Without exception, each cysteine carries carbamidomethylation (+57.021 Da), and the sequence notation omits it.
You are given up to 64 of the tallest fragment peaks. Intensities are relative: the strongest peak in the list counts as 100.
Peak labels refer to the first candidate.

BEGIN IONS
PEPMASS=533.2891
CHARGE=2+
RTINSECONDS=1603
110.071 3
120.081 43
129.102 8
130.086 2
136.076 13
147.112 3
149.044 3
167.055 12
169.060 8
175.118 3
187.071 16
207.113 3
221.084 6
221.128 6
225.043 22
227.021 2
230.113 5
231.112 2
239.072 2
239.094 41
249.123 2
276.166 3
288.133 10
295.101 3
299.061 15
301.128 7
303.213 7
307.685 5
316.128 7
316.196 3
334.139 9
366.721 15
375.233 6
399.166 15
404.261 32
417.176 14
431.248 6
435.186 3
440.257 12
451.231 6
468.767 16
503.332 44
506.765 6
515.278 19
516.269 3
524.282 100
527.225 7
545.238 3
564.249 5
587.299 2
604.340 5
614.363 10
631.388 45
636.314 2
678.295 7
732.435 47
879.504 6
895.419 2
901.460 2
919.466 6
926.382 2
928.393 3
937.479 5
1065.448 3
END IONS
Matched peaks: 147.112 (y1) | 303.213 (y2) | 404.261 (y3) | 503.332 (y4) | 631.388 (y5) | 316.196 (y5²⁺) | 732.435 (y6) | 366.721 (y6²⁺) | 879.504 (y7) | 440.257 (y7²⁺) | 468.767 (y8²⁺) | 187.071 (b2) | 334.139 (b3) | 435.186 (b4) | 919.466 (b8) | 129.102 (y1-H2O) | 130.086 (y1-NH3) | 614.363 (y5-NH3) | 307.685 (y5-NH3²⁺) | 431.248 (y7-H2O²⁺) | 169.060 (b2-H2O) | 316.128 (b3-H2O) | 417.176 (b4-H2O) | 545.238 (b5-H2O) | 451.231 (b8-H2O²⁺) | 524.282 (prec-H2O²⁺) | 221.128 (internal FT-CO) | 230.113 (internal TQ) | 231.112 (internal FT-H2O) | 249.123 (internal FT) | 120.081 (Imm-F)
Candidate: EGFTQVTRK, secure
Modified residues: none
Precursor error: +2.1 ppm
Bond coverage: 8 of 8
Protein match: RNA-binding protein PNO1 (PNO1, Q9NRX1)
Protein positions: 14-22
Neutral mass: 1064.564 Da
Residues the ladder does not order: none

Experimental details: The sample under study is from Homo sapiens. Method used for fragmentation: HCD.